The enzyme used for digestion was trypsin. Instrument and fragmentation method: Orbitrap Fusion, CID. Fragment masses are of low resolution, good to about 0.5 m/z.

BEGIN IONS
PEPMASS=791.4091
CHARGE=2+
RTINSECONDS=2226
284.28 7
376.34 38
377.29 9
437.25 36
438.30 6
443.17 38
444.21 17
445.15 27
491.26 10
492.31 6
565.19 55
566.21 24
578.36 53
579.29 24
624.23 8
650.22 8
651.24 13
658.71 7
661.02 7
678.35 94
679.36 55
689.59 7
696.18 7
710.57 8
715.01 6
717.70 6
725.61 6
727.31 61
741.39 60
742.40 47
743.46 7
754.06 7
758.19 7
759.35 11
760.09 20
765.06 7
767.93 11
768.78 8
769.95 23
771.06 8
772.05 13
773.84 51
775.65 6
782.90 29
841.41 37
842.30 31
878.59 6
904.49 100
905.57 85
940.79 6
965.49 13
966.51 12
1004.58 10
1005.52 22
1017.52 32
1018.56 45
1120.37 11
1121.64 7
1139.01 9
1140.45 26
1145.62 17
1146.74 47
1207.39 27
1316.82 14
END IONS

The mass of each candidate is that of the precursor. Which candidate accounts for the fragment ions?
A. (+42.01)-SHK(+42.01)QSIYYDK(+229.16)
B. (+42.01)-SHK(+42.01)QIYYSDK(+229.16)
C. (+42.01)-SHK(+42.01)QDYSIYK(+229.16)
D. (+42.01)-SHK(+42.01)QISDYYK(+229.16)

Answer: B
Matching b and y ions: 9 for A, 14 for B, 7 for C and 10 for D.

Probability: 99%
Annotated peaks: 904.49 [y5]; 678.35 [b5]; 727.31 [y9++]; 741.39 [y4]; 565.19 [b4]; 679.36 [b5 isotope]; 578.36 [y3]; 376.34 [y1]; 841.41 [b6]; 437.25 [b3]; 1017.52 [y6]; 579.29 [y3 isotope]; 566.21 [b4 isotope]; 1145.62 [y7]; 491.26 [y2]; 1004.58 [b7]; 377.29 [y1 isotope]; 438.30 [b3 isotope]